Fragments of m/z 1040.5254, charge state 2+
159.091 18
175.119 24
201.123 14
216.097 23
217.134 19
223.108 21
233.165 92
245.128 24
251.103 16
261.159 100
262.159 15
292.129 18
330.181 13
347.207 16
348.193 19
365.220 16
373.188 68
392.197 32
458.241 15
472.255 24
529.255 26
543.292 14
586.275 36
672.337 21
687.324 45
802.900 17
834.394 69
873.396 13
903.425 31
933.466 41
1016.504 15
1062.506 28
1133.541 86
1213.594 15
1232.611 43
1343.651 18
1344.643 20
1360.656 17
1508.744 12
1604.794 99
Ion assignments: b2+ = 261.159 | y14+ = 1604.794 | a2+ = 233.165 | y10+ = 1133.541 | y7+ = 834.394 | QPF internal = 373.188 | y6+ = 687.324 | y11+ = 1232.611 | y8+ = 933.466 | y5+ = 586.275 | y3+ = 392.197 | y9+ = 1062.506 | y4+ = 529.255 | PFQV internal = 472.255 | PF internal = 245.128 | SQ internal = 216.097 | PFQVAE internal = 672.337 | y12-NH3+ isotope = 1344.643 | b3+ = 348.193 | PF-CO internal = 217.134 | y12-NH3+ = 1343.651 | y14++ = 802.900 | b4-H2O+ = 458.241 | LS internal = 201.123 | PFQVA internal = 543.292 | b3-H2O+ = 330.181
First choice: FLSQPFQVAEVFTGHM[Carbamidomethyl]GK, likely, 65%; or FLSQPFQVAEVFTGH[Carbamidomethyl]MGK, unlikely, 5%; or anything else, unlikely, 30%
The doubt is over which residue is modified.
Precursor neutral mass: 2079.036 Da

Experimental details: The sample comes from Mus musculus. The digestion used trypsin. Fragmentation was carried out by HCD, with Q Exactive Plus as the instrument.